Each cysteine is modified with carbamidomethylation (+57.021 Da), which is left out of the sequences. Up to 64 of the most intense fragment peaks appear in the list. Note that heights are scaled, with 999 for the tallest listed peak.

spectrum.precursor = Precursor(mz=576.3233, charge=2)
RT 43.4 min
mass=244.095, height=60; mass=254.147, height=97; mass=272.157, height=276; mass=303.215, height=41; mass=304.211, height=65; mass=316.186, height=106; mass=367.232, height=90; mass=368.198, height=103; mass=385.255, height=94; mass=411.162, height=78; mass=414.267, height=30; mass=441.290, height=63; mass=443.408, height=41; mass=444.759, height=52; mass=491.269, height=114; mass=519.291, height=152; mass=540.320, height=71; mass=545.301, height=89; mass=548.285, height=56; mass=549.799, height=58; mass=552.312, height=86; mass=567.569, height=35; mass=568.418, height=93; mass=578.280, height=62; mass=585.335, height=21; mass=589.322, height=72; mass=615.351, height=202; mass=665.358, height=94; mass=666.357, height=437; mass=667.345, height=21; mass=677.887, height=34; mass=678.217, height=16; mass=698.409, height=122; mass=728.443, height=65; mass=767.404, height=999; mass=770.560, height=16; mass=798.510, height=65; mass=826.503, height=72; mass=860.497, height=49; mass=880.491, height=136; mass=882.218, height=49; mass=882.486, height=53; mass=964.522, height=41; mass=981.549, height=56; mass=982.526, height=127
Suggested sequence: GITITFTDKR
Probability: 99%
PTMs: none
Formula: C51H86N14O16
Intensity explained: 58%
Bonds covered: 6 of 9
Ion assignments:
* 303.215 = y2
* 519.291 = y4
* 666.357 = y5
* 767.404 = y6
* 880.491 = y7
* 981.549 = y8
* 491.269 = y8^2
* 272.157 = b3
* 964.522 = y8-NH3
* 254.147 = b3-H2O
* 367.232 = b4-H2O
* 615.351 = b6-H2O
* 316.186 = internal TIT

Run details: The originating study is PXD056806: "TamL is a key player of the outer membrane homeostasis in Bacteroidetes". Species sampled: Flavobacterium johnsoniae. Sample details: medium: CYE medium. Proteolytic enzyme: trypsin. Run on timsTOF Pro.